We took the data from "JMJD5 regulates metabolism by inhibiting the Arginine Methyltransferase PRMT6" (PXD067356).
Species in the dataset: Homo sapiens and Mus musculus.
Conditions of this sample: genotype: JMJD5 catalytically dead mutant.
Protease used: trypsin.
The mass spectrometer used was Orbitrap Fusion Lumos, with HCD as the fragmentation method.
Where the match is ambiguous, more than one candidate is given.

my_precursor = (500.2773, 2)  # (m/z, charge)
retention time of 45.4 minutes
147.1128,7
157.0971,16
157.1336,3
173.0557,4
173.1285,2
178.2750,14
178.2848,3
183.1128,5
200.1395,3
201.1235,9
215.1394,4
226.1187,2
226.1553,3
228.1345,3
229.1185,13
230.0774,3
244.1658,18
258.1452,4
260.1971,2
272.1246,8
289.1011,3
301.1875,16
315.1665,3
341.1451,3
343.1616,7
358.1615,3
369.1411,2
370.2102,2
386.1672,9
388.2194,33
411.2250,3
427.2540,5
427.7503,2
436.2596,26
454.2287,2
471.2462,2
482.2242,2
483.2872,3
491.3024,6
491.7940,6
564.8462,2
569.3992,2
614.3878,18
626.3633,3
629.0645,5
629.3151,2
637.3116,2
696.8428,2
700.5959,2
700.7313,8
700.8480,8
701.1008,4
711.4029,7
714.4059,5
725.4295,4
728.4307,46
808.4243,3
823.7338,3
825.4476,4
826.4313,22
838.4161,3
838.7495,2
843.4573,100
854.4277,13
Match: [+43.0058]-LDNILSGPK
Confidence: likely
Also possible: nothing close
Precursor neutral mass: 998.540 Da
Peak annotations: y1 147.1128 | b1 157.0971 | int LS-CO 173.1285 | int LS-H2O 183.1128 | int NI-CO 200.1395 | int LS 201.1235 | y2-H2O 226.1553 | int NI 228.1345 | int DN 230.0774 | y2 244.1658 | int LSG 258.1452 | b2 272.1246 | y3 301.1875 | int DNI 343.1616 | b3-NH3 369.1411 | y4-H2O 370.2102 | b3 386.1672 | y4 388.2194 | b4-NH3 482.2242 | y6 614.3878 | y7-NH3 711.4029 | y7 728.4307 | y8-H2O 825.4476 | y8-NH3 826.4313 | y8 843.4573